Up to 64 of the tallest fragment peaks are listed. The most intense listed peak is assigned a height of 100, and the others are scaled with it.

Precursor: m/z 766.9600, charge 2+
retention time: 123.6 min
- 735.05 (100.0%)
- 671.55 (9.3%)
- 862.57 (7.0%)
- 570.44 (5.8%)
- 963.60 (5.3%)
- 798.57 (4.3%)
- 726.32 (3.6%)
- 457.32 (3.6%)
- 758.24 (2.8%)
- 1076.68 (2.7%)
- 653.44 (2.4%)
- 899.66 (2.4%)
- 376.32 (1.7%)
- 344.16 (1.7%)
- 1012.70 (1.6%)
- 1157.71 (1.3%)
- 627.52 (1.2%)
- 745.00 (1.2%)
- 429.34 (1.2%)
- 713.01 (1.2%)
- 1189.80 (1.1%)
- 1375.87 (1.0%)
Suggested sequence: [+229.1629]-NLLTPLM[+15.9949]EK[+229.1629]
Match probability: 0.99
Calculated monoisotopic mass: 1531.9049 Da
Precursor error: +0.3 ppm
Backbone bonds with an ion: 5 of 8
Protein's organism: Homo sapiens
Order not shown by the fragments: P5-E8
Fragment matches: 376.32 -> y1 | 429.34 -> a2 | 457.32 -> b2 | 570.44 -> b3 | 653.44 -> b4-H2O | 671.55 -> b4 | 758.24 -> precursor-H2O(2+) | 862.57 -> y5 | 963.60 -> y6 | 1076.68 -> y7 | 1157.71 -> b8 | 1189.80 -> y8

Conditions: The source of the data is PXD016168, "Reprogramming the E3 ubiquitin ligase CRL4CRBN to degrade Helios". Sample origin: Homo sapiens. Experimental condition: run type: fraction series; strain: Jurkat; material: cells; health: T-cell acute lymphoblastic leukemia cell line; time: 4 hours; tmt channels: vehicle (DMSO) x3, ALV1 1 µM, ALV2 1 µM; fraction: 15. For digestion, trypsin was used. Measured on Orbitrap Fusion Lumos (CID). Fragment masses are of low resolution, good to about 0.5 m/z.